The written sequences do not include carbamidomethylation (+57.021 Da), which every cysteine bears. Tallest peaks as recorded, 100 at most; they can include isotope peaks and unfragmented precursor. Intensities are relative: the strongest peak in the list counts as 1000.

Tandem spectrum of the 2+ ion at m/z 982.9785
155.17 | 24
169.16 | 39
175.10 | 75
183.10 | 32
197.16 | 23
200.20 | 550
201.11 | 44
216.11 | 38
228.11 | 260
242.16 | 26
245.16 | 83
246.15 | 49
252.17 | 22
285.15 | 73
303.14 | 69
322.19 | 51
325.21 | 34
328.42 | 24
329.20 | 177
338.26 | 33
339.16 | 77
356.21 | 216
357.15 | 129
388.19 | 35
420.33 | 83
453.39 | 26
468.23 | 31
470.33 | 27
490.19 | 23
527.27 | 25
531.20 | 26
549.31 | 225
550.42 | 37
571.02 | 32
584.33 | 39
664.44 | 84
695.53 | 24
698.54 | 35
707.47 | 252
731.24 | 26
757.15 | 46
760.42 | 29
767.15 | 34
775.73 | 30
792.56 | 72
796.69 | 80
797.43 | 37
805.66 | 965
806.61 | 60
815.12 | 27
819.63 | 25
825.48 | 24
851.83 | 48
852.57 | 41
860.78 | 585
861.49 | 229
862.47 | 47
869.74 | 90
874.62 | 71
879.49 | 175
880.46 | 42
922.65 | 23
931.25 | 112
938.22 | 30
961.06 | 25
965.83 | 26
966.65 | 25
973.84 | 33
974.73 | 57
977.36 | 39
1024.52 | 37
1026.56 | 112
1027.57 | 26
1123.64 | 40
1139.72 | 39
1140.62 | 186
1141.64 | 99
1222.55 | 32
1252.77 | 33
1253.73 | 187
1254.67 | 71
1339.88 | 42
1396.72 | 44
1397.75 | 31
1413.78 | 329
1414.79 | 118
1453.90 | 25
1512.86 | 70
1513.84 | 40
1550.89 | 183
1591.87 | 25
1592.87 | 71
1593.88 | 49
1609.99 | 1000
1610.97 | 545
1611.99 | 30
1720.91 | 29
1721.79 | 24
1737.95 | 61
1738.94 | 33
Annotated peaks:
mz,ion
175.10,y1
200.20,a2
228.11,b2
328.42,a3
338.26,b3-H2O
339.16,b3-NH3
356.21,b3
420.33,y4
453.39,b4
549.31,y5
550.42,y5 M+1
664.44,y6
695.53,b6-NH3
707.47,y12++
792.56,y7
797.43,a7
805.66,y14++
825.48,b7
860.78,b15++ or y15-H2O++
861.49,y8-H2O
869.74,y15++
879.49,y8
880.46,y8 M+1
1026.56,y9
1027.57,y9 M+1
1123.64,y10-NH3
1140.62,y10
1141.64,y10 M+1
1253.73,y11
1254.67,y11 M+1
1396.72,y12-NH3
1397.75,y12-NH3 M+1
1413.78,y12
1414.79,y12 M+1
1512.86,y13
1513.84,y13 M+1
1591.87,y14-H2O
1592.87,y14-NH3
1593.88,y14-NH3 M+1
1609.99,y14
1610.97,y14 M+1
1720.91,y15-NH3
1721.79,y15-NH3 M+1
1737.95,y15
1738.94,y15 M+1
Suggested sequence: NIQPVCLNFSKDESSAR
Probability correct: 0.99
Other possibilities: none in contention
Mods: only the fixed ones; Formula: C82H133N25O29S; Precursor error: +0.1 ppm; Intensity explained: 74%; Protein: Apicomplexan specific, related protein (TGME49_223790, S8G5H2); Protein positions: 672-688; Species: Toxoplasma gondii; Order not fixed by the main ion series: N1-I2, S14-A16

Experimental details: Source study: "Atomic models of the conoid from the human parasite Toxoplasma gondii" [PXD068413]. The sample was taken from Toxoplasma gondii. The peptides result from digestion with trypsin. Spectrometer: Orbitrap Eclipse. Fragment tolerance: 0.5 m/z.